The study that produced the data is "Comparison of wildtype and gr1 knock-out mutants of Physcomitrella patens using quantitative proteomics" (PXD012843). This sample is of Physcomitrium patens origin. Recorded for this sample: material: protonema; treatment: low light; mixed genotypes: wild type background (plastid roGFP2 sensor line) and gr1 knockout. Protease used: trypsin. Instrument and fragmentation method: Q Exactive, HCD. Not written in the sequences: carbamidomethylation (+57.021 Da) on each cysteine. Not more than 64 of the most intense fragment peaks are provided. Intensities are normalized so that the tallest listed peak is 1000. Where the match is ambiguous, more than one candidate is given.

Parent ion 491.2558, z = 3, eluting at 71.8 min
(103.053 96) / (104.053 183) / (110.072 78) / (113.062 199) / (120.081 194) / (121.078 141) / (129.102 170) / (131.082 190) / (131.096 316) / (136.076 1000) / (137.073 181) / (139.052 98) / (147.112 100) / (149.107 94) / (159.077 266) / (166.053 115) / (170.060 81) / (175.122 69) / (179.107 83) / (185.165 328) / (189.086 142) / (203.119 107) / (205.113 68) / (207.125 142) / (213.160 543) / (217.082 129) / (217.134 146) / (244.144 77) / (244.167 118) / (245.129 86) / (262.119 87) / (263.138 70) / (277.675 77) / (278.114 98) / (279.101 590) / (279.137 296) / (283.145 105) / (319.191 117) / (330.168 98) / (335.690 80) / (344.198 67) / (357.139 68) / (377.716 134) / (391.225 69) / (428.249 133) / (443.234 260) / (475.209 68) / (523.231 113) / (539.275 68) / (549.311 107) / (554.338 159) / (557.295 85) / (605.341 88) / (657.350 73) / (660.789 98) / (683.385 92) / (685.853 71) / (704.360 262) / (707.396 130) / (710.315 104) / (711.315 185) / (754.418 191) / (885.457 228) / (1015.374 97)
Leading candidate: TGSEIVMAEGPKPR [firm]
Modifications: none
Formula: C62H106N18O21S
Theoretical neutral mass: 1470.7501 Da
Share of listed intensity explained: 23%
Backbone bonds with an ion: 8 of 13
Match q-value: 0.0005
Order not fixed by the main ion series: S3-E4, I5-V6, G10-P13
Matched peaks:
(103.053 96) none / (104.053 183) imm(M) / (110.072 78) none / (113.062 199) none / (120.081 194) none / (121.078 141) none / (129.102 170) none / (131.082 190) a2 / (131.096 316) none / (136.076 1000) none / (137.073 181) none / (139.052 98) none / (147.112 100) none / (149.107 94) none / (159.077 266) b2 / (166.053 115) none / (170.060 81) none / (175.122 69) y1 / (179.107 83) none / (185.165 328) none / (189.086 142) none / (203.119 107) none / (205.113 68) none / (207.125 142) none / (213.160 543) none / (217.082 129) none / (217.134 146) none / (244.144 77) none / (244.167 118) none / (245.129 86) none / (262.119 87) none / (263.138 70) none / (277.675 77) y5(2+) / (278.114 98) none / (279.101 590) none / (279.137 296) none / (283.145 105) none / (319.191 117) none / (330.168 98) int. SEI / (335.690 80) none / (344.198 67) int. IVM / (357.139 68) b4-H2O / (377.716 134) y7(2+) / (391.225 69) none / (428.249 133) none / (443.234 260) y8(2+) / (475.209 68) none / (523.231 113) none / (539.275 68) none / (549.311 107) y10(2+) / (554.338 159) y5 / (557.295 85) none / (605.341 88) none / (657.350 73) y12(2+) / (660.789 98) none / (683.385 92) y6 / (685.853 71) y13(2+) / (704.360 262) none / (707.396 130) none / (710.315 104) none / (711.315 185) none / (754.418 191) y7 / (885.457 228) y8 / (1015.374 97) none